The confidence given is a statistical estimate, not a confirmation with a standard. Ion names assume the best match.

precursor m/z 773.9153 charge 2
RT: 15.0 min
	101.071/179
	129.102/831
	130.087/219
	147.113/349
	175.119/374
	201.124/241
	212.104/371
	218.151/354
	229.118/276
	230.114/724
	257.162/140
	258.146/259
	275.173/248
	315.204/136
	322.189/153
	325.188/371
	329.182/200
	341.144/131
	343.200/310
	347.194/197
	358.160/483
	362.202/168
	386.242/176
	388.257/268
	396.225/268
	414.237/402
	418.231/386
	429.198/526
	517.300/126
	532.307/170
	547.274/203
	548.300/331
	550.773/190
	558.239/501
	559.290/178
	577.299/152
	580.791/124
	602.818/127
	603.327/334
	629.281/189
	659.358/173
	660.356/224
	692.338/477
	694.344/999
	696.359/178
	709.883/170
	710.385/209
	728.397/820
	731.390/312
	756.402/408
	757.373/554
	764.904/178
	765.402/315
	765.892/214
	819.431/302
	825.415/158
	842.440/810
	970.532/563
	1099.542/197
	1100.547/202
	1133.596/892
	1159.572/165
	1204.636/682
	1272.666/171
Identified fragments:
  147.11 y1 +K
  275.17 y2 +Q
  388.26 y3 +L
  517.30 y4 +E
  728.40 y6 +PN
  842.44 y7 +N
  970.53 y8 +K
  1133.60 y9 +Y
  1204.64 y10 +A
  602.82 y10++
  659.36 y11++ +L
  709.88 y12++ +T
  230.11 b3 +GAT
  343.20 b4 +L
  414.24 b5 +A
  577.30 b6 +Y
  819.43 b8 +KN
  1159.57 b11 +PNE
  1272.67 b12 +L
  129.10 y1-H2O
  130.09 y1-NH3
  257.16 y2-H2O
  258.15 y2-NH3
  710.39 y6-H2O
  825.42 y7-NH3
  212.10 b3-H2O
  325.19 b4-H2O
  396.23 b5-H2O
  559.29 b6-H2O
  692.34 b13-NH3++
  101.07 a2
  315.20 a4
  386.24 a5
  764.90 p-H2O++
  765.40 p-NH3++
  341.14 int PNE
Best candidate: GATLAYKNPNELQK
Est. probability: 80%
Runners-up: GATLAYKNPNEIQK (prob. 20%)
The I/L forms fit the peaks equally well.

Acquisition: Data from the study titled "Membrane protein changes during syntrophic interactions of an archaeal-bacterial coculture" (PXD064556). Organisms in this study: Nitratidesulfovibrio vulgaris str. Hildenborough and Methanococcus maripaludis S2. Recorded for this sample: treatment: monoculture; material: whole cells; medium: CCMA medium, anaerobic, 37 °C; time: stationary phase. The digesting enzyme was trypsin. MS/MS on Orbitrap Exploris 480, fragmentation by HCD.